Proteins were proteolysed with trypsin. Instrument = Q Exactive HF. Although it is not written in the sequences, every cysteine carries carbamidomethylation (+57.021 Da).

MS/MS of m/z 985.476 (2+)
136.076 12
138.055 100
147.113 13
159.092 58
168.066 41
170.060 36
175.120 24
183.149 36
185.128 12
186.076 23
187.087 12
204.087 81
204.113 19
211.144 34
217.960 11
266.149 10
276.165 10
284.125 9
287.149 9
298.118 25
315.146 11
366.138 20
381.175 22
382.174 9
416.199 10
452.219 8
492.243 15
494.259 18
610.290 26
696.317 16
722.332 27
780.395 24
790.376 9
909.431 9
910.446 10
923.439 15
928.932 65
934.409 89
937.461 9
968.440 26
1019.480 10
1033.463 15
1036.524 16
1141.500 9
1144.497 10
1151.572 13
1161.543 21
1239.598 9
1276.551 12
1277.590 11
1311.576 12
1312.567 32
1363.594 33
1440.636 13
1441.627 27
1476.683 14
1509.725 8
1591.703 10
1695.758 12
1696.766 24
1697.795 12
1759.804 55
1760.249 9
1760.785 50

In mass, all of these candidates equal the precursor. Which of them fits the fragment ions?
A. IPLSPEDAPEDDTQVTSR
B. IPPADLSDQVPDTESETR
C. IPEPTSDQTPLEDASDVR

Candidate B, IPPADLSDQVPDTESETR. b and y ion matches: 4 for A, 17 for B and 5 for C.

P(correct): 99%
Annotated peaks: {"175.12": "y1 +R", "276.17": "y2 +T", "492.24": "y4 +SE", "722.33": "y6 +TE", "934.41": "y8 +PD", "1033.46": "y9 +V", "1161.54": "y10 +Q", "1276.55": "y11 +D", "1363.59": "y12 +S", "1476.68": "y13 +L", "1591.70": "y14 +D", "1759.80": "y16 +PA", "928.93": "y17(2+) +P", "211.14": "b2 +IP", "494.26": "b5 +PAD", "937.46": "b9", "1036.52": "b10 +V", "1144.50": "y10-NH3", "183.15": "a2", "266.15": "int PPA", "284.13": "int PAD", "381.18": "int PPAD"}